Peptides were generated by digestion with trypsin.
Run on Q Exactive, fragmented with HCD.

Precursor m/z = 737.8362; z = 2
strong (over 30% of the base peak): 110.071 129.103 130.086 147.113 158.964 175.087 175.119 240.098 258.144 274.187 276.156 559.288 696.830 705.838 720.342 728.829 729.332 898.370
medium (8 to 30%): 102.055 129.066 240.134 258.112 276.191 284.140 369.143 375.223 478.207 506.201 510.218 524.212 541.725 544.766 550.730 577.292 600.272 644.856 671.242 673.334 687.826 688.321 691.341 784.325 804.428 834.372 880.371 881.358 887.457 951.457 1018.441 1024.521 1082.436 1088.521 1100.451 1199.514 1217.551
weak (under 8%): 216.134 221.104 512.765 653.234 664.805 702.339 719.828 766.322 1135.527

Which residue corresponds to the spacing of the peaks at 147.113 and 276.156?
The distance between the peaks is 129.043, which fits the residue mass of glutamate (E), 129.043.

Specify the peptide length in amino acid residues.
11 residues.

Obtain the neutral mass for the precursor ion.
The neutral mass is 1473.658 Da, from (m/z − 1.00728) × 2.

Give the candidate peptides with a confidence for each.
EQEHM[Oxidation]INW[Oxidation]VEK
Estimated confidence: 0.90

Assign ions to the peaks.
  102.055 a1
  110.071 imm(H)
  129.103 y1-H2O
  130.086 y1-NH3
  147.113 y1
  240.098 b2-H2O
  258.112 b2
  258.144 y2-H2O
  276.156 y2
  369.143 b3-H2O
  375.223 y3
  506.201 b4-H2O
  512.765 y8-CH4SO 2+
  524.212 b4
  541.725 b8-H2O 2+
  544.766 y8 2+
  550.730 b8 2+
  559.288 y4-H2O
  577.292 y4
  600.272 b9 2+
  653.234 b5-H2O
  664.805 y10-NH3 2+
  671.242 b5
  673.334 y5-H2O
  691.341 y5
  705.838 prec-CH4SO 2+
  728.829 prec-H2O 2+
  729.332 prec-NH3 2+
  766.322 b6-H2O
  784.325 b6
  804.428 y6
  834.372 b7-CH4SO
  880.371 b7-H2O
  881.358 b7-NH3
  887.457 y7-CH4SO
  898.370 b7
  951.457 y7
  1024.521 y8-CH4SO
  1082.436 b8-H2O
  1088.521 y8
  1100.451 b8
  1199.514 b9
  1217.551 y9